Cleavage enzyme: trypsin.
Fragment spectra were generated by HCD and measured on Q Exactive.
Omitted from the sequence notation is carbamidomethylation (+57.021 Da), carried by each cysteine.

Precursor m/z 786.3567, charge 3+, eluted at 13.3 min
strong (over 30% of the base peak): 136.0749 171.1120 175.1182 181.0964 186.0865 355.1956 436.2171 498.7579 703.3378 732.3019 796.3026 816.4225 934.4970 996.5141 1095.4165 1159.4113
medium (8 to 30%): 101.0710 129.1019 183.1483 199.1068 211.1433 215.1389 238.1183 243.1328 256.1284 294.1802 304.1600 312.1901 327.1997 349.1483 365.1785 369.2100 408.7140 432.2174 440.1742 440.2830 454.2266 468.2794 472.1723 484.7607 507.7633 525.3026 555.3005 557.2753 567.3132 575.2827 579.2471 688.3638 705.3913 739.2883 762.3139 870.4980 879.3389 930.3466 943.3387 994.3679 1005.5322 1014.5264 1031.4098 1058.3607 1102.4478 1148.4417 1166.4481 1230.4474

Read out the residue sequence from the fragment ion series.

The precursor is at m/z 786.3567, its charge is 3+, and its neutral mass is 2356.048 Da.

y fragments, read from the C-terminus, starting with one water and one proton (19.018):
y1 175.1182: +156.1004 = R
y2 304.1600: +129.0418 = E
y3 432.2174: +128.0574 = Q
y4 579.2471: +147.0297 = M(+15.99)
y5 739.2883: +160.0412 = C(+57.02)
y6 796.3026: +57.0143 = G
y7 943.3387: +147.0361 = M(+15.99)
y8 1058.3607: +115.0220 = D
y9 1159.4113: +101.0506 = T
y10 1230.4474: +71.0361 = A
Subtracting the last y ion from MH+: 1126.61 = a gap that this step does not resolve

The b series is read from the N-terminus and starts from a proton (1.007):
b2 211.1433: +210.1360 = possibly L/I + P (order not shown)
b4 369.2100: +158.0667 = possibly A + S, or G + T (order not shown)
b5 468.2794: +99.0694 = V
b6 525.3026: +57.0232 = G
b7 688.3638: +163.0612 = Y
b8 816.4225: +128.0587 = Q
b10 1014.5264: +198.1039 = possibly P + T (order not shown)

The complement of y 1230.4474 lies 113.09 from b 1014.5264: L/I

Reading, N- to C-terminus: [210.1360][158.0667]VGYQ[198.1039]LATDM[Oxidation]GCM[Oxidation]QER (unresolved stretches are given as masses). Any L could be I.

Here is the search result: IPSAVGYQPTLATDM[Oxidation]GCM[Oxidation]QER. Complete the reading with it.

The gap of 210.1360 is IP, calculated 210.137.
The gap of 158.0667 is SA, calculated 158.069.
The gap of 198.1039 is PT, calculated 198.100.
Calculated mass 2356.050 Da; observed 2356.048 Da.

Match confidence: very strong, 99%
Marked peaks:
- 101.0710: imm(Q)
- 136.0749: imm(Y)
- 171.1120: int AV
- 175.1182: y1
- 181.0964: int PT-H2O
- 183.1483: a2
- 199.1068: int PT
- 211.1433: b2
- 215.1389: int TL
- 238.1183: int PSA-H2O
- 256.1284: int PSA
- 294.1802: int PTL-H2O
- 304.1600: y2
- 312.1901: int PTL
- 349.1483: int GYQ
- 355.1956: int PSAV
- 369.2100: b4
- 432.2174: y3
- 440.1742: y7-CH4SO++
- 440.2830: a5
- 468.2794: b5
- 472.1723: y7++
- 525.3026: b6
- 575.2827: int PSAVGY
- 579.2471: y4
- 688.3638: b7
- 732.3019: y6-CH4SO
- 739.2883: y5
- 762.3139: y13-H2O++
- 796.3026: y6
- 816.4225: b8
- 879.3389: y7-CH4SO
- 943.3387: y7
- 994.3679: y8-CH4SO
- 996.5141: b10-H2O
- 1014.5264: b10
- 1058.3607: y8
- 1095.4165: y9-CH4SO
- 1159.4113: y9
- 1166.4481: y10-CH4SO
- 1230.4474: y10